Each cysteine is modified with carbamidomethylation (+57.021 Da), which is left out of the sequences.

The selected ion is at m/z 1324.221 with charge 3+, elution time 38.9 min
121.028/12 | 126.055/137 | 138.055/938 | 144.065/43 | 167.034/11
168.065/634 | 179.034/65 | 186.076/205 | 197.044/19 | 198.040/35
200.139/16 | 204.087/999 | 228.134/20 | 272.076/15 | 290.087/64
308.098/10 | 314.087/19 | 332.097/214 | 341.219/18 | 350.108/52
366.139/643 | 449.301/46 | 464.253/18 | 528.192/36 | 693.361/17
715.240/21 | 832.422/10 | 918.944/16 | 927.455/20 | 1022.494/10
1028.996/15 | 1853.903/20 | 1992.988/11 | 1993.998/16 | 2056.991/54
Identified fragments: y4 464.253; y6 693.361; y9 1022.494; b2 228.134; b3 341.219; b7 832.422; a2 200.139; oxonium HexNAc fragment 138.055; oxonium HexNAc fragment 144.065; oxonium HexNAc-2H2O 168.065; oxonium HexNAc-H2O 186.076; oxonium HexNAc 204.087; oxonium HexHexNAc 366.139; oxonium Hex2HexNAc 528.192; Y0^2+ 927.455; Y1^2+ 1028.996; Y0 1853.903; Y1 2056.991
Sequences that fit:
1. NLINDYVSNQTQGM(ox)IK carrying about 2117 Da of N-glycan of unsettled composition, 90%
Measured neutral mass: 3969.641 Da

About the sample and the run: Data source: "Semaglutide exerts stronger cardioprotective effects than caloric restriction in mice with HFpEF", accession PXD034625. The sample was sourced from Mus musculus. Sample conditions: material: blood plasma. Enzymatic digestion was performed using trypsin. Fragmentation: HCD.